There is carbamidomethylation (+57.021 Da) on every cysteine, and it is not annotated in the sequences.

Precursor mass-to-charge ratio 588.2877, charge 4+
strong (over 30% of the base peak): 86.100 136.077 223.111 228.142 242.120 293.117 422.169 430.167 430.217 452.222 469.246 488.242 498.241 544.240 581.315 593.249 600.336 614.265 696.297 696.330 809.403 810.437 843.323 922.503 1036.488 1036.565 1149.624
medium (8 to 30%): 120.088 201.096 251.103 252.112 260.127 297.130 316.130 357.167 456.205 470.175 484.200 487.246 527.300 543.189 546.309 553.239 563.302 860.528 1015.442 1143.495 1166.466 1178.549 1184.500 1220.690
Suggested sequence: SYYEANDVTSAINIIDEAFSK, very likely
Molecular formula: C104H156N24O38
Calculated mass: 2349.1012 Da
Backbone bonds with an ion: 6 of 20
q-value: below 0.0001
Source protein: General transcription factor 3C polypeptide 3 (GTF3C3, Q9Y5Q9)
Protein positions: 299-319
Precursor neutral mass: 2349.122 Da
Order not shown by the fragments: S1-Y2, Y3-D7, V8-A11, I12-N13, D16-K21
Assigned peaks: 696.330 -> y6 | 809.403 -> y7 | 922.503 -> y8 | 1149.624 -> y10 | 251.103 -> b2 | 843.323 -> b7 | 1184.500 -> b11-NH3 | 223.111 -> a2 | 260.127 -> int TSA | 86.100 -> Imm-L/I | 136.077 -> Imm-Y

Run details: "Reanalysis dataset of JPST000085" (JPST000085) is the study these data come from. The sample was obtained from Homo sapiens. The proteins were cleaved with trypsin. Tandem mass spectra were obtained on TripleTOF 5600.